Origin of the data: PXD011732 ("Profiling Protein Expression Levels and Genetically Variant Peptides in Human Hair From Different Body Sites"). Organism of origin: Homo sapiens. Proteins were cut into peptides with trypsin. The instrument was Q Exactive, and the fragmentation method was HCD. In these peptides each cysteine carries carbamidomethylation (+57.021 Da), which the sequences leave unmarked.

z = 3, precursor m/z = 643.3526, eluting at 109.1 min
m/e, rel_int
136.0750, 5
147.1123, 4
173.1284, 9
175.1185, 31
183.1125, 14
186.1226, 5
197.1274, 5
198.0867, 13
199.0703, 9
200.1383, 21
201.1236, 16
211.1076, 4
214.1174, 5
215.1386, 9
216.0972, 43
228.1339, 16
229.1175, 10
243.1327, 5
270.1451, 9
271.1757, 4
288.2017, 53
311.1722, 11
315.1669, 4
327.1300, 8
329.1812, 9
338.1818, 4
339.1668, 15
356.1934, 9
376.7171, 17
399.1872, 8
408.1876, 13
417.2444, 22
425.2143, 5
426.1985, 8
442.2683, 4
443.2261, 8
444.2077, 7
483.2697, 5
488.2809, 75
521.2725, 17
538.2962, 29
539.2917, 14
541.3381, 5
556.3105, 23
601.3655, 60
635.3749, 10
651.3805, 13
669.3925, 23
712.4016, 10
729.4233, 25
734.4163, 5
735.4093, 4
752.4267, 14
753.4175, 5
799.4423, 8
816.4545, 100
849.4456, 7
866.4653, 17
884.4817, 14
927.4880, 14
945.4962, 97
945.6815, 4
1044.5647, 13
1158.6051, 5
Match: QVQSLITNVESQLAEIR
Confidence: very strong, 99%
Next best: none
Modifications: none
Calculated monoisotopic mass: 1927.0375 Da
Precursor mass error: -0.8 ppm
Share of listed intensity explained: 86%
Bond coverage: 15 of 16
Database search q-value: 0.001
Peptide ends: one end was not made by the enzyme
Stretches of unproven order: Q1-V2
Ion assignments:
816.4545 y7
945.4962 y8
488.2809 y4
601.3655 y5
288.2017 y2
216.0972 int QS
175.1185 y1
538.2962 b5-H2O
729.4233 y6
669.3925 b6
556.3105 b5
417.2444 y3
200.1383 a2
866.4653 b8-H2O
201.1236 int SL
228.1339 b2
339.1668 b3-NH3
183.1125 int SL-H2O
752.4267 b7-H2O
927.4880 y8-H2O
884.4817 b8
651.3805 b6-H2O
1044.5647 y9
198.0867 int QS-H2O
311.1722 int QSL-H2O
712.4016 y6-NH3
229.1175 int VE
173.1284 int SL-CO
329.1812 int QSL
356.1934 b3
215.1386 int IT
426.1985 b4-NH3
443.2261 b4
444.2077 int TNVE
186.1226 int NV-CO
197.1274 int IT-H2O
734.4163 y13-H2O(2+)
753.4175 b7-NH3
1158.6051 y10
214.1174 int NV
425.2143 b4-H2O
243.1327 int EI
315.1669 int VQS
338.1818 b3-H2O
211.1076 b2-NH3
271.1757 y2-NH3
442.2683 int QSLI